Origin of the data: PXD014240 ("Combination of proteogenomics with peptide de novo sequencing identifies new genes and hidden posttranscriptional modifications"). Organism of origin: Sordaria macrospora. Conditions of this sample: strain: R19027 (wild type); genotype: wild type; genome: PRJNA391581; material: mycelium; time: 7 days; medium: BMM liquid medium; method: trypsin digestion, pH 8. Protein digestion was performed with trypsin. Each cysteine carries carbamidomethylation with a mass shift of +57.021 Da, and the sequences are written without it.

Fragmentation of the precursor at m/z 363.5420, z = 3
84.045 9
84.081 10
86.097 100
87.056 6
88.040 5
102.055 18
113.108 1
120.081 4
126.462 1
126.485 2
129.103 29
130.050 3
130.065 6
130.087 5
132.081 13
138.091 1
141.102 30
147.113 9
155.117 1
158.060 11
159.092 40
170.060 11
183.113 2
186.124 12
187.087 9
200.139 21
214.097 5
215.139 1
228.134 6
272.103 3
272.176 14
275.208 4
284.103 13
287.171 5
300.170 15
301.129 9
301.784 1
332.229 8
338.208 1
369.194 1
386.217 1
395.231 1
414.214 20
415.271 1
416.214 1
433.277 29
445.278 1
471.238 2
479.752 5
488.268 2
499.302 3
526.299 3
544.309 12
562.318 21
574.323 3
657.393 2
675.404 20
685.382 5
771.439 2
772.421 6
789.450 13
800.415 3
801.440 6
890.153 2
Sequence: LWNLETGKK
Assignment confidence: 0.99
Next best: none in contention
Intensity explained: 75%; Cleavages seen: 8 of 8; Source protein: MAK11 protein (Maintenance of killer toxin-encoding satellite M1 dsRNA) (SMACR_02139, A0A8S8ZXI6)
Peak annotations: 84.045 (E-H2O immonium), 84.081 (K-NH3 immonium), 86.097 (L/I immonium), 87.056 (N immonium), 102.055 (E immonium), 129.103 (y1-H2O), 130.087 (y1-NH3), 147.113 (y1), 159.092 (W immonium), 186.124 (internal GK), 200.139 (internal NL-CO), 228.134 (internal NL), 272.176 (a2), 275.208 (y2), 287.171 (internal TGK), 300.170 (b2), 301.129 (internal WN), 332.229 (y3), 338.208 (y6²⁺), 386.217 (a3), 395.231 (y7²⁺), 414.214 (b3), 415.271 (y4-H2O), 416.214 (internal ETGK), 433.277 (y4), 479.752 (y8-NH3²⁺), 488.268 (y8²⁺), 544.309 (y5-H2O), 562.318 (y5), 657.393 (y6-H2O), 675.404 (y6), 771.439 (y7-H2O), 772.421 (y7-NH3), 789.450 (y7)